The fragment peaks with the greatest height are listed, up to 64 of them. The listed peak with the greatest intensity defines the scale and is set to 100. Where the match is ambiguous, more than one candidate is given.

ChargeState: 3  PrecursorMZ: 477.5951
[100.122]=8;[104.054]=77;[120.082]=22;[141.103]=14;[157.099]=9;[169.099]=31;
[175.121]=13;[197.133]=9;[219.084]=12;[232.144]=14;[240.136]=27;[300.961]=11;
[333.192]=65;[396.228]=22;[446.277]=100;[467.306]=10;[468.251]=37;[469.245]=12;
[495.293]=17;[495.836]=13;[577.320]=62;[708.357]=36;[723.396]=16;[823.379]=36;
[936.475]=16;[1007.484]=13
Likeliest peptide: VGVPAALDMMLTGR, 99%
Matched intensity: 81% | Bond coverage: 9 of 13 | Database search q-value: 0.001 | Protein: Trifunctional enzyme subunit alpha, mitochondrial (HADHA, P40939) | Termini: one end was not made by the enzyme
Assigned peaks: Imm-M 104.054, PA-28 internal 141.103, b2 157.099, PA internal 169.099, y1 175.121, y2 232.144, PAA internal 240.136, y3 333.192, y4 446.277, PAALD internal 468.251, b6 495.293, y5 577.320, y6 708.357, b8 723.396, y7 823.379, y8 936.475

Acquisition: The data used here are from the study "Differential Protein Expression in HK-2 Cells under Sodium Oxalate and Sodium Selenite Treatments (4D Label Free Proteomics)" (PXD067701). Sample source (organism): Homo sapiens. Sample details: strain: HK-2; material: cells. Enzymatic digestion was performed using trypsin. Instrument = Q Exactive; fragmentation = HCD.